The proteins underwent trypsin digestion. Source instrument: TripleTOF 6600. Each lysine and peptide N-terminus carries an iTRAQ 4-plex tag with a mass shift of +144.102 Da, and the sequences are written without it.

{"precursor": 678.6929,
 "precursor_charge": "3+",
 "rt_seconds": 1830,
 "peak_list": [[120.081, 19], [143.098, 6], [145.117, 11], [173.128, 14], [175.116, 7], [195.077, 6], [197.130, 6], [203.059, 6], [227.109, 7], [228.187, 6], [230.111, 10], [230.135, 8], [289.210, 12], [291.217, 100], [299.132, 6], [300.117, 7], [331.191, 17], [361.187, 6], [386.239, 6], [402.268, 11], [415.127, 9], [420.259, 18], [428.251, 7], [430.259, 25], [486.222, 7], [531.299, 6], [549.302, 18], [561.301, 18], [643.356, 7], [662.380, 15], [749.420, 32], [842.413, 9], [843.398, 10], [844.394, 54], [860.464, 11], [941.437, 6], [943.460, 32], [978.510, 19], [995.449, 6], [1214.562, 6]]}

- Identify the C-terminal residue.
  Lysine, symbol K.

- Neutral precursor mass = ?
  Evaluating 3 × (m/z − 1.00728) gives 2033.057 Da.

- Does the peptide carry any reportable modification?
  No reportable modification.

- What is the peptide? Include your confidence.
  WVPDSDVITQSLEEK
Certainty: almost certain
Alternative assignments: none close

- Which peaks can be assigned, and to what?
  197.13	int VP
230.11	int TQ
291.22	y1
300.12	int PDS
331.19	b1
402.27	a2
420.26	y2
430.26	b2
531.30	y3-H2O
549.30	y3
662.38	y4
749.42	y5
844.39	b6
860.46	y6-NH3
943.46	b7
978.51	y7